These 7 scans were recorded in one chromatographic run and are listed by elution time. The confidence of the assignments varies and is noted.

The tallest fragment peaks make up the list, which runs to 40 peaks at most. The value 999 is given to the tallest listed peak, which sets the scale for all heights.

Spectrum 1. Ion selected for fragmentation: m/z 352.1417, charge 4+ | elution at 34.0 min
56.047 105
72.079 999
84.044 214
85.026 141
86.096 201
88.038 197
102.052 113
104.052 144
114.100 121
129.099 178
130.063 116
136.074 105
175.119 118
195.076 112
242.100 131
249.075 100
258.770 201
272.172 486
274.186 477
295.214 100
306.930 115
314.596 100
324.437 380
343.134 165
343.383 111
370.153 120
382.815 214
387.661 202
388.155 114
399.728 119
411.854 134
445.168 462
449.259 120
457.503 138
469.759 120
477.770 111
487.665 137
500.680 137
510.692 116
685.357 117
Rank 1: QMAGEDVSYDPR with a calcium ion in place of two protons (+37.947 Da) (unlocalised)
Probability correct: 25%
Peak annotations: 72.079 [immonium V], 272.172 [y2], 445.168 [y7 2+], 84.044 [immonium E-H2O], 387.661 [y6 2+], 88.038 [immonium D], 104.052 [immonium M], 500.680 [y8-H2O 2+], 242.100 [b2-H2O], 370.153 [b4-H2O], 175.119 [y1], 136.074 [immonium Y]

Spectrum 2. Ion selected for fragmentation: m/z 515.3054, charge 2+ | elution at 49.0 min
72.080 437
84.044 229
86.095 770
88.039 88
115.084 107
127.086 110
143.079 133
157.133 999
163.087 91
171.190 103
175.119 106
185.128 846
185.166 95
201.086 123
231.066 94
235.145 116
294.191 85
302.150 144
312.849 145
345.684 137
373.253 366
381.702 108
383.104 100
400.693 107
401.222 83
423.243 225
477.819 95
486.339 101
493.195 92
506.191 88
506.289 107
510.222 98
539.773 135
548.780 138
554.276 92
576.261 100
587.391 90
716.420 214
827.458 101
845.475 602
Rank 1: AIEETLVVR
Probability correct: 99%
Error: +9.4 ppm; Source protein: Transcriptional regulator (HFX_1482, I3R4N0)
Peak annotations: 157.133 [a2], 185.128 [b2], 86.095 [immonium L/I], 845.475 [y7], 72.080 [immonium V], 373.253 [y3], 84.044 [immonium E-H2O], 423.243 [y7 2+], 716.420 [y6], 506.289 [precursor-H2O 2+], 175.119 [y1], 827.458 [y7-H2O], 486.339 [y4], 587.391 [y5]

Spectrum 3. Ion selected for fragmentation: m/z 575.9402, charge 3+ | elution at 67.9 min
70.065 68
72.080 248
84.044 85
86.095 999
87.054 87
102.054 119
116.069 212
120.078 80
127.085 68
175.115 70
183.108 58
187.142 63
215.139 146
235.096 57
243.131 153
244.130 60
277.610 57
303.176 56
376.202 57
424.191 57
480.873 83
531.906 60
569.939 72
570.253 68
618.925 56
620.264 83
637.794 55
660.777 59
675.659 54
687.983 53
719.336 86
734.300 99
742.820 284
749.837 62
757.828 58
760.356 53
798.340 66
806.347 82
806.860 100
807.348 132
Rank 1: no peptide assigned

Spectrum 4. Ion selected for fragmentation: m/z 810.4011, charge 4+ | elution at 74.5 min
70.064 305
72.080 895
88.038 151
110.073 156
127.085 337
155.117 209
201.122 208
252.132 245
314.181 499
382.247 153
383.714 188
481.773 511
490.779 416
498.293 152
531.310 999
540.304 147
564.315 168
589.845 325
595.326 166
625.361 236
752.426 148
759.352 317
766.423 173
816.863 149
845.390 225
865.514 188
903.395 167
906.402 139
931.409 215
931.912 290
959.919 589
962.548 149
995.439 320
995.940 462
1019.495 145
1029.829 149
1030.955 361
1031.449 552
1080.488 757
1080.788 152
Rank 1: AAK[Carbamyl]LANPGLTVVAAGGDGDGYGIGGNHFMHTAR
Probability correct: 35%
Peak annotations: 531.310 [b11-H2O 2+], 72.080 [immonium V], 1080.488 [y22 2+], 959.919 [y19 2+], 1031.449 [y21 2+ isotope], 481.773 [b10-H2O 2+], 314.181 [b3], 995.940 [y20 2+ isotope], 490.779 [b10 2+], 1030.955 [y21 2+], 589.845 [b12 2+], 995.439 [y20 2+], 759.352 [y14 2+], 70.064 [immonium P], 931.912 [y18 2+ isotope], 625.361 [b13 2+], 845.390 [y16 2+], 931.409 [y18 2+], 201.122 [TV internal], 383.714 [b8 2+], 766.423 [b8], 595.326 [b6-NH3], 110.073 [immonium H], 88.038 [immonium D], 816.863 [y15 2+], 962.548 [b10-H2O], 540.304 [b11 2+]

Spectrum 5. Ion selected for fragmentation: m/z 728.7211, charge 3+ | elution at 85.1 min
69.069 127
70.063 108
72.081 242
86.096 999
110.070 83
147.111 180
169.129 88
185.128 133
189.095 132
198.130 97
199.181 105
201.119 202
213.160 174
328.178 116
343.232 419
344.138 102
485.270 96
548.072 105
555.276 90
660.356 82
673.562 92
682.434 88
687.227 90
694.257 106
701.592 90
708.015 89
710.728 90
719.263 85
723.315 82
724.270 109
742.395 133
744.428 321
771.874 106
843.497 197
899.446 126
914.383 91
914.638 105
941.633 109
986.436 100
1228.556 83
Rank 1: ALEK[Carbamyl]EGVEVDDIVSNSLPVK
Probability correct: 35%
Peak annotations: 86.096 [immonium L/I], 343.232 [y3], 744.428 [y7], 72.081 [immonium V], 843.497 [y8], 147.111 [y1], 213.160 [IV internal], 185.128 [b2], 899.446 [b8], 70.063 [immonium P], 485.270 [b4], 1228.556 [b11]

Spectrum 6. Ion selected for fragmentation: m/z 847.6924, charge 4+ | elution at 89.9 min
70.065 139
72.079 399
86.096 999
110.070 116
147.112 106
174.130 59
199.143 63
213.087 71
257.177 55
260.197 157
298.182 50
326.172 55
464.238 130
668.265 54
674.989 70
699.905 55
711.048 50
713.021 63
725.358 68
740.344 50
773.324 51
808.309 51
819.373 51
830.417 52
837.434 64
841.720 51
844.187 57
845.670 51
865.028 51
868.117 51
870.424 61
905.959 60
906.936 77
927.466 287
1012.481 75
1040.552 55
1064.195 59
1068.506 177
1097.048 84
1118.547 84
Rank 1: VVVK[Carbamyl]EDAFRGDHDDIAPDLVIIPNHGFDLK
Probability correct: 35%
Peak annotations: 86.096 [immonium L/I], 72.079 [immonium V], 927.466 [y8], 1068.506 [b19 2+], 260.197 [y2], 70.065 [immonium P], 464.238 [y8 2+], 110.070 [immonium H], 147.112 [y1], 213.087 [PD internal], 674.989 [b18 3+], 199.143 [b2], 870.424 [b15 2+], 326.172 [PDL internal], 1040.552 [y9], 830.417 [y7]

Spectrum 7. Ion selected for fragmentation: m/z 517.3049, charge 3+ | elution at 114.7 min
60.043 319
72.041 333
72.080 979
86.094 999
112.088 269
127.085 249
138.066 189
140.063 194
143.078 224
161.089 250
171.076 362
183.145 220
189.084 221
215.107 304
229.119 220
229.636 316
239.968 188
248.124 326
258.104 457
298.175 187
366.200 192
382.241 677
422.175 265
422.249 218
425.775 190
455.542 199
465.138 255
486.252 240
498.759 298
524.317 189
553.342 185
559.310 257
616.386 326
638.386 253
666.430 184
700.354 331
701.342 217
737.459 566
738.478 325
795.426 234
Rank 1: TSSPLVDLALK[Carbamyl]HLL
Probability correct: 90%
Error: +3.4 ppm; Source protein: Uncharacterized protein (HFX_2958, I3R8R2)
Peak annotations: 86.094 [immonium L/I], 72.080 [immonium V], 382.241 [y3], 737.459 [y6], 258.104 [b3-H2O], 171.076 [b2-H2O], 700.354 [b7], 248.124 [a3], 60.043 [immonium S], 161.089 [a2], 486.252 [b5], 795.426 [b8-H2O], 189.084 [b2], 422.249 [LK[Carbamyl]H internal], 425.775 [y7 2+], 298.175 [SPL internal], 553.342 [y4], 666.430 [y5]

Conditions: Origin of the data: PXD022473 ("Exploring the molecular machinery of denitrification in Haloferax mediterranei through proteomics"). Biological source: Haloferax mediterranei ATCC 33500. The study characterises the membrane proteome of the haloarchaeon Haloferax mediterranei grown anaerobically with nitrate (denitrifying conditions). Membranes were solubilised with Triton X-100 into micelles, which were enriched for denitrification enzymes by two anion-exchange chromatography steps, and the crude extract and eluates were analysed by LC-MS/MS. Enzymatic digestion was performed using trypsin. Dissociation method: CID.